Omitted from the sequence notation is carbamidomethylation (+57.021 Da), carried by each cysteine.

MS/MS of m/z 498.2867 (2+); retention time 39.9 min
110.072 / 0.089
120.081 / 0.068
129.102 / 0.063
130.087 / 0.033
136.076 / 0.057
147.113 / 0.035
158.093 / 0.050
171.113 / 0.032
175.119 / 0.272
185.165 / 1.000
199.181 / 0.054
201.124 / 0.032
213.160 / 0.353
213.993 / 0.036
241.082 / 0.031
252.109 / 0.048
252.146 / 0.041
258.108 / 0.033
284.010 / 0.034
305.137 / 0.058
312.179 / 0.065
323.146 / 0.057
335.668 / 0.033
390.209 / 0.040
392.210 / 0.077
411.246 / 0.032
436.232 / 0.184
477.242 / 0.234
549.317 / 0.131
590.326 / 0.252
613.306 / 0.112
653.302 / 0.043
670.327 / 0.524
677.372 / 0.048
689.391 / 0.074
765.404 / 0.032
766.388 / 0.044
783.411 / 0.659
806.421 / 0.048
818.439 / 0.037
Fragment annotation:
* 110.072 = immonium H
* 158.093 = y1-NH3
* 171.113 = internal LG
* 175.119 = y1
* 185.165 = a2
* 213.160 = b2
* 312.179 = y2
* 335.668 = y6(2+)
* 392.210 = y7(2+)
* 411.246 = y3
* 613.306 = y5
* 653.302 = y6-NH3
* 670.327 = y6
* 765.404 = y7-H2O
* 766.388 = y7-NH3
* 783.411 = y7
Candidate: VILGDSVHR
Est. probability: 99%
Modified residues: none | Elemental formula: C43H74N14O13 | Calculated monoisotopic mass: 994.5560 Da | Precursor mass error: +2.9 ppm | Explained intensity: 66% | Bond coverage: 6 of 8 | Protein's organism: Homo sapiens | Stretches of unproven order: V1-I2, D5-S6

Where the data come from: The sample was prepared from Homo sapiens. Precursor fragmentation: HCD.